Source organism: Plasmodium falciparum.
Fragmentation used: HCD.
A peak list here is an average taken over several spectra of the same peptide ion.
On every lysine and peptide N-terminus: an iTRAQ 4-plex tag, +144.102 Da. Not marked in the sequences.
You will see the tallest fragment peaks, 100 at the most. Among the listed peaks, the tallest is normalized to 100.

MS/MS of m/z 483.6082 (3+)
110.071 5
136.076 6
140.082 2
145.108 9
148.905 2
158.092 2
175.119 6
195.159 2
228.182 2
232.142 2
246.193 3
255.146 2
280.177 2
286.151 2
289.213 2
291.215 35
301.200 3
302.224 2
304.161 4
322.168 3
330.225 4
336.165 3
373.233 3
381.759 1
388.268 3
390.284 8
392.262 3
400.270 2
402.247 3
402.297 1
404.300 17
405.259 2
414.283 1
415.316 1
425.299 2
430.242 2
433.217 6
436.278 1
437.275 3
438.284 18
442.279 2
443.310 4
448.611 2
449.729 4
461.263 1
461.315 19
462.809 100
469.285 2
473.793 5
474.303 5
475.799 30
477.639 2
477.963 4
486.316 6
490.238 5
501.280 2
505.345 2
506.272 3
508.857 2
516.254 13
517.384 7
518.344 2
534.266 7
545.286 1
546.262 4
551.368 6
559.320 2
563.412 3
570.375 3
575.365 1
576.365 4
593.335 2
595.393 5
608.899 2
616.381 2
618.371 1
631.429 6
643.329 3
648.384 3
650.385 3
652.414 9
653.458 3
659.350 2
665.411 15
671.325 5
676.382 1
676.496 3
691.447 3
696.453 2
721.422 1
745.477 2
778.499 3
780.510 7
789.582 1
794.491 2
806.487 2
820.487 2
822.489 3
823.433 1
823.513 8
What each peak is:
- 291.215: y1 +K
- 438.284: y2 +F
- 551.368: y3 +I
- 665.411: y4 +N
- 778.499: y5 +I
- 232.142: b1 +S
- 433.217: b3 +SN
- 534.266: b4 +T
- 671.325: b5 +H
- 336.165: b5^2
- 449.729: b7^2 +IN
- 506.272: b8^2 +I
- 648.384: y4-17
- 516.254: b4-18
- 643.329: a5
- 110.071: Imm-H
- 145.108: intact tag
Putative peptide: SSNTHINIFK, high
Modifications: only the fixed ones | Elemental formula: C59[13C]6H105N17[15N]2O18 | Theoretical neutral mass: 1447.8027 Da | Cleavages seen: 8 of 9 | Residues whose order the peaks leave open: S2-N3